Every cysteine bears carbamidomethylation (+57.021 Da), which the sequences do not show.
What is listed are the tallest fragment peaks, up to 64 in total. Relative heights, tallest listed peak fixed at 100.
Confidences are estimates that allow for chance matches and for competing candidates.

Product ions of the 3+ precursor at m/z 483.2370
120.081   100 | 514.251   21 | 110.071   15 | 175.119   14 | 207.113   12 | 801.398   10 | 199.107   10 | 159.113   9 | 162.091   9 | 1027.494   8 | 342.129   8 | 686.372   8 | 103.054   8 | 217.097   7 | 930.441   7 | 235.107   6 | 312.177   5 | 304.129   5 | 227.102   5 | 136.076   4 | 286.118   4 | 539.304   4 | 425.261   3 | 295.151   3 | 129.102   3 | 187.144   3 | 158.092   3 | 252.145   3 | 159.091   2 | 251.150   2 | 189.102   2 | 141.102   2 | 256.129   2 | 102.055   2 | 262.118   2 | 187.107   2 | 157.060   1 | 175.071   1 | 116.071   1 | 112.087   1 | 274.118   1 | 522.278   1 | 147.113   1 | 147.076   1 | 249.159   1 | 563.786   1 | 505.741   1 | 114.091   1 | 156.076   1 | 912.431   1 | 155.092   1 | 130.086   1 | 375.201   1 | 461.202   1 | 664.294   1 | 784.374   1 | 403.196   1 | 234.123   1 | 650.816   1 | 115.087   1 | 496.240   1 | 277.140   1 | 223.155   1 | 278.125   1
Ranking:
#1 FSSVPEDFNLHR - 0.99
Modifications: none; Precursor error: -0.0 ppm; Intensity explained: 83%; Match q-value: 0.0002; Source protein: 2-oxoglutarate dehydrogenase, mitochondrial (bma-ogdh-1, A0A0H5S5J7); Organism: Brugia malayi; Stretches of unproven order: none
Annotated peaks:
175.119  y1
312.177  y2
425.261  y3
539.304  y4
686.372  y5
801.398  y6
930.441  y7
1027.494  y8
514.251  y8^2
563.786  y9^2
650.816  y11^2
235.107  b2
158.092  y1-NH3
295.151  y2-NH3
522.278  y4-NH3
784.374  y6-NH3
912.431  y7-H2O
505.741  y8-NH3^2
217.097  b2-H2O
304.129  b3-H2O
403.196  b4-H2O
207.113  a2
147.076  internal-SS-CO
157.060  internal-SS-H2O
159.113  internal-SV-CO
175.071  internal-SS
187.107  internal-SV
199.107  internal-PE-CO
223.155  internal-LH-CO
227.102  internal-PE
234.123  internal-FN-CO
251.150  internal-LH
262.118  internal-FN
342.129  internal-PED
375.201  internal-FNL
102.055  E immonium
110.071  H immonium
112.087  R-NH3 immonium
120.081  F immonium

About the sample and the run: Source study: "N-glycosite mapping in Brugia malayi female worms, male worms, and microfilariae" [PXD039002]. organism=Brugia malayi. The study maps N-linked glycosylation sites across the proteome of the filarial parasite Brugia malayi at three host stages: adult female worms, adult male worms and microfilariae. Tryptic peptides were deglycosylated with PNGase F in 18O water, either without enrichment (total) or after Fbs1-GYR enrichment of N-glycopeptides. Each stage sample was a pooled lysate analysed in technical triplicate. Conditions of this sample: material: microfilariae; time: microfilariae; treatment: PNGase F deglycosylation in 18O water; extract: total tryptic peptides (no enrichment). Digestion was done with trypsin. Data were collected with HCD fragmentation on Q Exactive.